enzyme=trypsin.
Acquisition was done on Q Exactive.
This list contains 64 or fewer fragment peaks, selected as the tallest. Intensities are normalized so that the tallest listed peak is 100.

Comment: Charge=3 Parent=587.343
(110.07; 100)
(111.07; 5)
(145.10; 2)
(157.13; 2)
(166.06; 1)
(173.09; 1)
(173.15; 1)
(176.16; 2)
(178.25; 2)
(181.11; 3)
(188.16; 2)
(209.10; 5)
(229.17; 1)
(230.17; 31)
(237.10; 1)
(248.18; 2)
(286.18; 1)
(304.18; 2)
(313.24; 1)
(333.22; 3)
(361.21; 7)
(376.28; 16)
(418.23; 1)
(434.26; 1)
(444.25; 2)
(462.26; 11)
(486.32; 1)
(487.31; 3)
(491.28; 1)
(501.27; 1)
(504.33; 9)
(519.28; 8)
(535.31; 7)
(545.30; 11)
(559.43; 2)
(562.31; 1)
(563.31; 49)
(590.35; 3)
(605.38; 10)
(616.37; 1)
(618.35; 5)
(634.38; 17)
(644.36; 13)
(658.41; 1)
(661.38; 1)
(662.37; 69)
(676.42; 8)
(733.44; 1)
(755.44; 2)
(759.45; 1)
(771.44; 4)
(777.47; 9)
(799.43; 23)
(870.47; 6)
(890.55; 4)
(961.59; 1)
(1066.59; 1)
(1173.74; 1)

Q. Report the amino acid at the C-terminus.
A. Lysine (K).

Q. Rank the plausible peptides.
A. (+229.16)-MTTVHAITATQK(+229.16)
ID confidence: 99%

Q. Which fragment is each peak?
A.
ion	m/z
Imm-H	110.07
Imm-H 13C	111.07
int TA-CO	145.10
int TA	173.09
int HA-CO	181.11
int HA	209.10
cleaved tag	230.17
int AIT	286.18
a1	333.22
b1	361.21
y1	376.28
a2	434.26
b2-H2O	444.25
b2	462.26
y2-H2O	486.32
y2-NH3	487.31
y2	504.33
a3	535.31
b3-H2O	545.30
b3	563.31
y9-H2O++	590.35
y3	605.38
a4	634.38
b4-H2O	644.36
y4-H2O	658.41
b4	662.37
y4	676.42
y5-H2O	759.45
a5	771.44
y5	777.47
b5	799.43
b6	870.47
y6	890.55
y7	961.59
b8-H2O	1066.59

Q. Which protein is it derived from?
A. Glyceraldehyde-3-phosphate dehydrogenase (GAPDH, P04406), residues 175 to 186.

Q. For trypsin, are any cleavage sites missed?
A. No missed sites.

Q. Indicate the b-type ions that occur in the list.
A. b1, b2, b3, b4, b5 and b6.